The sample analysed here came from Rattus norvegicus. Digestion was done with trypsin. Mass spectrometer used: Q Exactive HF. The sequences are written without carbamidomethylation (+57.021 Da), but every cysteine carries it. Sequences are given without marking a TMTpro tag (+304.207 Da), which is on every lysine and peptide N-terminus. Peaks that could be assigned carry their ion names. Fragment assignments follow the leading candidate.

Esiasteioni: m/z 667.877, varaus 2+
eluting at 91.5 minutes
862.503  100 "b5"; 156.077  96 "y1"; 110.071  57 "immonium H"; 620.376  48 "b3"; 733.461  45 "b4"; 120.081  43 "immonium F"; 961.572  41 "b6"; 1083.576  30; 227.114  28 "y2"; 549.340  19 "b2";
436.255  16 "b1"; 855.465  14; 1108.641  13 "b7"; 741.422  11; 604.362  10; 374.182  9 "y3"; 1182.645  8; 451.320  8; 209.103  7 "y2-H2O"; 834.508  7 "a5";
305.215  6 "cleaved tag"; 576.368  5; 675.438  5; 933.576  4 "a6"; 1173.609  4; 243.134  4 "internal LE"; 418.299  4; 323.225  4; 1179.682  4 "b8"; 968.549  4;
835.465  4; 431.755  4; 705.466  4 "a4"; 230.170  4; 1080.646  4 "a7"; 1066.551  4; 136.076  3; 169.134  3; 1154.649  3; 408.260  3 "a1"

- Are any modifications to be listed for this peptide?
  No modifications to list.

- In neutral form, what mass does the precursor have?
  In daltons, 1333.739, from (m/z − 1.00728) × 2.

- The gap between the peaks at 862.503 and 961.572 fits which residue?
  The gap comes to 99.069. The residue that fits is valine (V), residue mass 99.068.

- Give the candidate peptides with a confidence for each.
  MLALEVFAH 0.99

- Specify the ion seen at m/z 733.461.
  m/z 733.461 is assigned as b4, that is, the first 4 residues (MLAL), charge 1+.

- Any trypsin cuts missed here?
  There are none.

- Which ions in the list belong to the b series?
  b1, b2, b3, b4, b5, b6, b7 and b8.